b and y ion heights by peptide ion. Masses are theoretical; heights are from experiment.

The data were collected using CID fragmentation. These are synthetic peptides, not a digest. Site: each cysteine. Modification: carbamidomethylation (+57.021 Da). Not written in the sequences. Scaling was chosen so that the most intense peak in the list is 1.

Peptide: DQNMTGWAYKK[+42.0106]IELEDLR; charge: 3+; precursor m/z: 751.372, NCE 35
244.0928 <0.08> (b2+) / 288.2030 <0.15> (y2+) / 358.1357 <0.07> (b3+) / 403.2299 <0.06> (y3+) / 444.2453 <0.02> (y7++) / 489.1762 <0.06> (b4+)
529.2980 <0.04> (y8++) / 532.2725 <0.16> (y4+) / 590.2239 <0.05> (b5+) / 593.3455 <0.12> (y9++) / 598.2637 <0.01> (b10++) / 645.3566 <0.31> (y5+)
647.2454 <0.04> (b6+) / 674.8772 <0.19> (y10++) / 683.3165 <0.32> (b11++) / 710.3958 <0.24> (y11++) / 739.8585 <0.38> (b12++) / 774.3992 <0.60> (y6+)
803.4354 <0.15> (y12++) / 804.3798 <0.21> (b13++) / 831.9461 <0.35> (y13++) / 833.3246 <0.11> (b7+) / 860.9218 <0.19> (b14++) / 882.4700 <0.67> (y14++)
887.4833 <0.18> (y7+) / 904.3618 <0.04> (b8+) / 925.4431 <0.10> (b15++) / 947.9902 <0.29> (y15++) / 982.9565 <0.13> (b16++) / 1005.0117 <1.00> (y16++)
1039.4987 <0.06> (b17++) / 1057.5887 <0.05> (y8+) / 1067.4250 <0.03> (b9+) / 1185.6837 <0.01> (y9+) / 1195.5200 <0.01> (b10+) / 1348.7471 <0.01> (y10+)
1365.6256 <0.02> (b11+) / 1478.7097 <0.01> (b12+)

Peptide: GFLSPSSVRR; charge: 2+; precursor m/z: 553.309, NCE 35
175.1190 <0.36> (y1+) / 205.0972 <0.50> (b2+) / 318.1812 <0.46> (b3+) / 331.2201 <0.07> (y2+) / 351.2063 <0.93> (y6++) / 394.7223 <0.75> (y7++)
405.2133 <0.50> (b4+) / 430.2885 <0.11> (y3+) / 451.2643 <0.64> (y8++) / 466.2534 <0.04> (b9++) / 517.3205 <0.18> (y4+) / 524.7985 <0.29> (y9++)
604.3525 <0.14> (y5+) / 701.4053 <1.00> (y6+) / 788.4373 <0.43> (y7+) / 901.5214 <0.14> (y8+) / 931.4996 <0.96> (b9+)

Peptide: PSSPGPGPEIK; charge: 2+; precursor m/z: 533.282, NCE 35
185.0921 <0.06> (b2+) / 260.1969 <0.06> (y2+) / 272.1241 <0.06> (b3+) / 320.6869 <0.06> (y6++) / 349.1976 <0.03> (y7++) / 397.7240 <0.10> (y8++)
426.1983 <0.02> (b5+) / 441.2400 <1.00> (y9++) / 484.7560 <0.03> (y10++) / 486.2922 <0.01> (y4+) / 523.2511 <0.06> (b6+) / 543.3137 <0.01> (y5+)
640.3665 <0.08> (y6+) / 697.3879 <0.05> (y7+) / 794.4407 <0.27> (y8+) / 806.3679 <0.08> (b9+) / 881.4727 <0.11> (y9+) / 919.4520 <0.03> (b10+)

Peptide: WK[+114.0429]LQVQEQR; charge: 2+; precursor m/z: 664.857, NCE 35
303.1775 <0.11> (y2+) / 385.2214 <0.03> (b5++) / 394.2065 <0.02> (y6++) / 429.2245 <0.25> (b2+) / 432.2201 <0.12> (y3+) / 542.3085 <0.16> (b3+)
560.2787 <0.25> (y4+) / 571.8174 <0.11> (y8++) / 577.8013 <0.02> (b8++) / 659.3471 <0.13> (y5+) / 670.3671 <0.01> (b4+) / 769.4355 <0.12> (b5+)
787.4057 <0.29> (y6+) / 897.4941 <0.05> (b6+) / 900.4897 <1.00> (y7+) / 1026.5367 <0.07> (b7+) / 1142.6277 <0.02> (y8+) / 1154.5953 <0.04> (b8+)

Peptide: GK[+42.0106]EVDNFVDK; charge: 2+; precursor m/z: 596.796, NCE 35
228.1343 <0.32> (b2+) / 262.1397 <0.15> (y2+) / 357.1768 <0.33> (b3+) / 361.2082 <0.10> (y3+) / 418.7111 <0.02> (y7++) / 456.2453 <0.16> (b4+)
508.2766 <0.07> (y4+) / 568.2852 <0.04> (y9++) / 571.2722 <0.09> (b5+) / 622.3195 <0.15> (y5+) / 685.3151 <0.03> (b6+) / 737.3464 <0.45> (y6+)
832.3835 <0.04> (b7+) / 836.4149 <0.60> (y7+) / 931.4520 <0.10> (b8+) / 965.4575 <1.00> (y8+) / 1046.4789 <0.09> (b9+)

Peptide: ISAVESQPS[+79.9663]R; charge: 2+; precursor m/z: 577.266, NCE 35
175.1190 <0.03> (y1+) / 201.1234 <0.12> (b2+) / 272.1605 <0.15> (b3+) / 327.6340 <0.02> (y5++) / 342.1173 <0.21> (y2+) / 371.2289 <0.35> (b4+)
392.1553 <0.03> (y6++) / 439.1701 <0.85> (y3+) / 441.6895 <0.06> (y7++) / 477.2080 <0.21> (y8++) / 500.2715 <0.35> (b5+) / 520.7241 <0.16> (y9++)
567.2286 <0.49> (y4+) / 587.3035 <0.04> (b6+) / 654.2607 <0.74> (y5+) / 715.3621 <1.00> (b7+) / 783.3033 <0.66> (y6+) / 812.4149 <0.04> (b8+)
882.3717 <0.27> (y7+) / 953.4088 <0.25> (y8+) / 979.4132 <0.02> (b9+) / 1040.4408 <0.06> (y9+)